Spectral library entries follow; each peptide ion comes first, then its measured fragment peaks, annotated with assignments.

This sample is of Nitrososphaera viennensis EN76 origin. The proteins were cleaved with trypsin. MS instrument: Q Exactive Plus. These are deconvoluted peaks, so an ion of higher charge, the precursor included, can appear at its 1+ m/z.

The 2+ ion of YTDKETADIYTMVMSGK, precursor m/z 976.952
136.076|26 [Imm-Y]
147.113|16 [y1]
147.264|3
175.119|3
204.135|36 [y2]
223.396|8
226.118|41
237.123|18 [a2]
244.129|66 [DK internal]
247.107|10 [b2-H2O]
265.118|17 [b2]
273.155|3 [y3-H2O]
288.119|3 [TAD internal]
291.166|89 [y3]
327.169|3 [TDK-H2O internal]
332.163|6 [TMV internal]
345.177|15 [TDK internal]
362.134|18 [b3-H2O]
380.143|6 [b3]
396.157|9 [YTM internal]
404.195|4 [y4-H2O]
422.207|100 [y4]
474.218|8 [TDKE internal]
486.882|3
490.231|7 [b4-H2O]
495.224|3 [YTMV internal]
508.241|32 [b4]
521.276|46 [y5]
545.261|4
619.271|30 [b5-H2O]
633.296|3
637.282|61 [b5]
642.287|9 [b11-H2O++]
652.314|26 [y6]
738.329|21 [b6]
753.363|35 [y7]
787.390|8 [y14++]
787.881|5
791.354|4 [b7-H2O]
809.366|18 [b7]
844.895|16 [y15++]
895.425|8 [y16++]
916.430|46 [y8]
924.393|20 [b8]
967.950|8 [parent-H2O++]
1029.506|32 [y9]
1037.481|26 [b9]
1144.540|50 [y10]
1187.391|4
1215.577|48 [y11]
1283.579|8 [b11-H2O]
1298.599|6 [y12-H2O]
1301.588|8 [b11]
1316.621|79 [y12]
1317.607|14
1414.605|7 [b12-H2O]
1427.654|14 [y13-H2O]
1432.656|7
1445.664|68 [y13]
1531.674|5 [b13]
1662.733|4 [b14]
1688.771|6 [y15]
1952.901|91 [parent]
Estimated confidence: very high